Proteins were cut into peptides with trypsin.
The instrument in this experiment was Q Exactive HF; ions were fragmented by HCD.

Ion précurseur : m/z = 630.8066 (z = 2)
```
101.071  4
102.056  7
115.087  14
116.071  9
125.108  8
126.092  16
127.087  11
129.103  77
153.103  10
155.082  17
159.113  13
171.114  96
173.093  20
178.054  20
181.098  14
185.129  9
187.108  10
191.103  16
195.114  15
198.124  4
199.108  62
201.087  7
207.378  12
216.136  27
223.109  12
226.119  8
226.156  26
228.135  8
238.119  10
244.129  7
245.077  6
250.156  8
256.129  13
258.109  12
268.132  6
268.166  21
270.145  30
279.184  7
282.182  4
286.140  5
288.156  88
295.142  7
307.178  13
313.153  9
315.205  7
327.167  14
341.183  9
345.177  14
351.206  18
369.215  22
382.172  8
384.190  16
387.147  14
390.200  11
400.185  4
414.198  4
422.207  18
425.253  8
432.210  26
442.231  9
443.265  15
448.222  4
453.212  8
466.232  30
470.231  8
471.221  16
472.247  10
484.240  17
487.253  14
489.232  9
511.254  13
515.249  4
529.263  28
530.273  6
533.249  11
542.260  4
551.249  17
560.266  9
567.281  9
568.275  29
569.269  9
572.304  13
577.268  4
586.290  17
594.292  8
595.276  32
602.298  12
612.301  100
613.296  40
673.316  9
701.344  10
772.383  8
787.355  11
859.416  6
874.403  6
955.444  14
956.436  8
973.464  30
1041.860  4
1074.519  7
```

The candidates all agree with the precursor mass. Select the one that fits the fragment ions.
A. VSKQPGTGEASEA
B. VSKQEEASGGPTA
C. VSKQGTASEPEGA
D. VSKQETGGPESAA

B - VSKQEEASGGPTA.

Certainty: 99%
Ions assigned: {"101.071": "Imm-Q", "102.056": "Imm-E", "159.113": "a2", "173.093": "y2-H2O", "187.108": "b2", "191.103": "y2", "238.119": "int. GPT-H2O", "256.129": "int. GPT", "270.145": "y3-H2O", "288.156": "y3", "313.153": "int. GGPT", "315.205": "b3", "327.167": "y4-H2O", "345.177": "y4", "384.190": "y5-H2O", "425.253": "b4-H2O", "443.265": "b4", "471.221": "y6-H2O", "489.232": "y6", "515.249": "int. KQEE", "542.260": "y7-H2O", "560.266": "y7", "572.304": "b5", "586.290": "b12++", "701.344": "b6", "772.383": "b7", "859.416": "b8", "955.444": "b10-H2O", "956.436": "b10-NH3", "973.464": "b10", "1074.519": "y11"}